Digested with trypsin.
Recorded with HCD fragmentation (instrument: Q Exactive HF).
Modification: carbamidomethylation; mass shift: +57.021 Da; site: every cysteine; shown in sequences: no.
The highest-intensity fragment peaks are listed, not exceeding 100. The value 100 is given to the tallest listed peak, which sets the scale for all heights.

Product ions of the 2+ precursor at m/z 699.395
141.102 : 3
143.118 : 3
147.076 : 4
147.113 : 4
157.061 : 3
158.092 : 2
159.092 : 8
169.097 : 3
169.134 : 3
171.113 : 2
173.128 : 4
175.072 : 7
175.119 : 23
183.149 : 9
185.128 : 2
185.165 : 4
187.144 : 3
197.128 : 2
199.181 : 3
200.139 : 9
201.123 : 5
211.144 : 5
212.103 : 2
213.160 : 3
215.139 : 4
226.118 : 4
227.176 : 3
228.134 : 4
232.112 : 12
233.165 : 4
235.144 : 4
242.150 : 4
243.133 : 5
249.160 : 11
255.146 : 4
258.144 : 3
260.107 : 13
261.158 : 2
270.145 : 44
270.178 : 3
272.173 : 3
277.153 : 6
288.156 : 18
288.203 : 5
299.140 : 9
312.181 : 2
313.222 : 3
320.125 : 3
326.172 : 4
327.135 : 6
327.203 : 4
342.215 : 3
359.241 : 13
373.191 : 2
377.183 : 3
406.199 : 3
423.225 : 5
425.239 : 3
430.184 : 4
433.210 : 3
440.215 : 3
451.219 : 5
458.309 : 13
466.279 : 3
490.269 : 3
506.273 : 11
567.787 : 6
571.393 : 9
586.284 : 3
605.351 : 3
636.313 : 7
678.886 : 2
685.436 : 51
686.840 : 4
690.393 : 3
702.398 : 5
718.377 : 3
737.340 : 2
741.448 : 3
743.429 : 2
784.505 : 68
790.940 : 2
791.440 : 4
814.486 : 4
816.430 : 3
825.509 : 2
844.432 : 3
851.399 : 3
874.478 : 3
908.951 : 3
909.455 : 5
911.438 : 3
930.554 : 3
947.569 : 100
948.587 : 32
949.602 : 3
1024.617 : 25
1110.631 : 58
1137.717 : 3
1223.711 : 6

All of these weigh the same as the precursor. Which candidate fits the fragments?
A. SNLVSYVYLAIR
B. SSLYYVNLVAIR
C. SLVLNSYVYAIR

B.

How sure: 99%
Fragment annotation: 143.118 [int(VA-CO)], 147.076 [a2], 157.061 [b2-H2O], 158.092 [y1-NH3], 171.113 [int(VA)], 173.128 [int(SL-CO)], 175.072 [b2], 175.119 [y1], 185.128 [int(AI)], 185.165 [int(LV-CO)], 200.139 [int(NL-CO)], 201.123 [int(SL)], 213.160 [int(LV)], 228.134 [int(NL)], 249.160 [int(LY-CO)], 270.145 [b3-H2O], 277.153 [int(LY)], 288.156 [b3], 288.203 [y2], 299.140 [int(YY-CO)], 327.135 [int(YY)], 327.203 [int(VNL)], 342.215 [y3-NH3], 359.241 [y3], 377.183 [int(YVN)], 423.225 [a4], 433.210 [b4-H2O], 440.215 [int(LYY)], 451.219 [b4], 458.309 [y4], 490.269 [int(YVNL)], 571.393 [y5], 685.436 [y6], 690.393 [parent-H2O 2+], 784.505 [y7], 947.569 [y8], 1110.631 [y9], 1223.711 [y10]